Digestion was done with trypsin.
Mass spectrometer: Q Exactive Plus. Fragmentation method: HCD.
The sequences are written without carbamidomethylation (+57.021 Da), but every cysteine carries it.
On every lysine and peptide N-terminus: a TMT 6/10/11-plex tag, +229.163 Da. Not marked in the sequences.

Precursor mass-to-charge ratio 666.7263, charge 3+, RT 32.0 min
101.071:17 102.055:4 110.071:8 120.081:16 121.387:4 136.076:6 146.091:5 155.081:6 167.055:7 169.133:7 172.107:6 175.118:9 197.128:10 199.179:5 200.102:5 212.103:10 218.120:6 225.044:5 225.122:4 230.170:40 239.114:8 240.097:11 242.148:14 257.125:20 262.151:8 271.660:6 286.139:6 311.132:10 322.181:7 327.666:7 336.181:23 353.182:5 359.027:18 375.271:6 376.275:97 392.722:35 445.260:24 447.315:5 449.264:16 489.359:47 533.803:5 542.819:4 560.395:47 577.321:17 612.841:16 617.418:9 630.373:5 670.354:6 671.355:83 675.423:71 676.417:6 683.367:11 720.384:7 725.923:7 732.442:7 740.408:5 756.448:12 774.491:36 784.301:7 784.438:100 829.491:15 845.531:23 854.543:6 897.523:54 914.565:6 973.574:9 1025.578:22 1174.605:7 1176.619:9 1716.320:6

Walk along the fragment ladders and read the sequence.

The neutral mass calculated from the precursor m/z 666.7263 and charge 3+ is 1997.157 Da.

From the C-terminus, the y series, with water plus one proton (19.018) as its origin:
y1 376.275: +357.257 = K(+229.16)
y2 489.359: +113.084 = L/I
y3 560.395: +71.036 = A
y4 675.423: +115.028 = D
y5 774.491: +99.068 = V
y6 845.531: +71.040 = A
The whole peptide (MH+) lies 1152.63 above the last y ion, matching a stretch of undetermined residues

b ladder, read from the N-terminal end, beginning with a proton (1.007):
b2 445.260: +444.253 = a gap that could be N + T, or Q + S, after taking off the terminal +229.16
b4 671.355: +226.095 = a gap that could be E + P
b5 784.438: +113.083 = L/I
b6 897.523: +113.085 = L/I
b7 1025.578: +128.055 = Q

The complement of y 845.531 lies 128.06 from b 1025.578: Q

Partial sequence: [gap 444.253][gap 226.095]LLQQAVDALK. I and L are not distinguished.

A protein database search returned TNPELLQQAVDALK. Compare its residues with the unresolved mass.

The gap of 444.253 is [TMT6plex]-TN, calculated 444.254.
The gap of 226.095 is PE, calculated 226.095.
Total: 1997.156 Da calculated, 1997.157 Da from the precursor.

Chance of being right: 0.99
Ions assigned: 784.438 [b5] | 376.275 [y1] | 671.355 [b4] | 675.423 [y4] | 897.523 [b6] | 560.395 [y3] | 489.359 [y2] | 230.170 [intact tag] | 774.491 [y5] | 445.260 [b2] | 845.531 [y6] | 1025.578 [b7] | 257.125 [internal-QQ] | 101.071 [imm(Q)] | 242.148 [internal-LQ] | 756.448 [a5] | 212.103 [internal-NP] | 286.139 [internal-AVD] | 172.107 [internal-QA-CO] | 200.102 [internal-QA] | 102.055 [imm(E)]